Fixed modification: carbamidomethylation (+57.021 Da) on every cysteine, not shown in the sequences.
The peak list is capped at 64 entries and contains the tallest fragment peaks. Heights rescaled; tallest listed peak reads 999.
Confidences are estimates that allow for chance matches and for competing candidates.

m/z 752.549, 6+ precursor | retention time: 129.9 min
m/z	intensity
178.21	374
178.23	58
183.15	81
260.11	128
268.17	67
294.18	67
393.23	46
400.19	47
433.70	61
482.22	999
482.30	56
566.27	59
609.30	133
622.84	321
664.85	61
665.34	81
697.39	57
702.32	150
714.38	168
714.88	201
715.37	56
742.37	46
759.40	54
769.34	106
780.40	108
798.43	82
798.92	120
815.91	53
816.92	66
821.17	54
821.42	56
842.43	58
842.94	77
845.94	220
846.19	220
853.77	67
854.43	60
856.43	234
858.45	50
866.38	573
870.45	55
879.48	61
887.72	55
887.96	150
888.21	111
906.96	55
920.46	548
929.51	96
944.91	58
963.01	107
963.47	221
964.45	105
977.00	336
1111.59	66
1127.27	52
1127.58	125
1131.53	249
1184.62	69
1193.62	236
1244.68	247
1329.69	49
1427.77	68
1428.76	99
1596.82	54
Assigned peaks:
| m/z | ion |
|---|---|
| 393.23 | y3 +FAR |
| 609.30 | y5 +TD |
| 769.34 | y6 +C |
| 866.38 | y7 +P |
| 433.70 | y7(2+) |
| 482.22 | y8(2+) +P |
| 1131.53 | y10 +PA |
| 566.27 | y10(2+) |
| 702.32 | b6 |
| 400.19 | b7(2+) +P |
| 856.43 | b15(2+) |
| 920.46 | b16(2+) +Q |
| 977.00 | b17(2+) +L |
| 268.17 | internal-PLG |
Candidate: CRWGAAPYQGRPTPLQLPLGFLYVHHTYVPAPPCTDFAR
Match confidence: fairly confident, 90%
Chemical formula: C209H305N57O52S2
Theoretical neutral mass: 4509.2416 Da
Backbone bonds with an ion: 11 of 38
Source protein: Peptidoglycan recognition protein 2 (PGLYRP2, F6YYJ9)

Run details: This one is from Macaca mulatta. Experimental condition: material: depleted plasma; health: cortical injury of primary motor cortex; time: 14 days after injury (before second infusion). Protease for the digest: trypsin. Acquisition details: instrument Orbitrap Fusion Lumos, fragmentation HCD.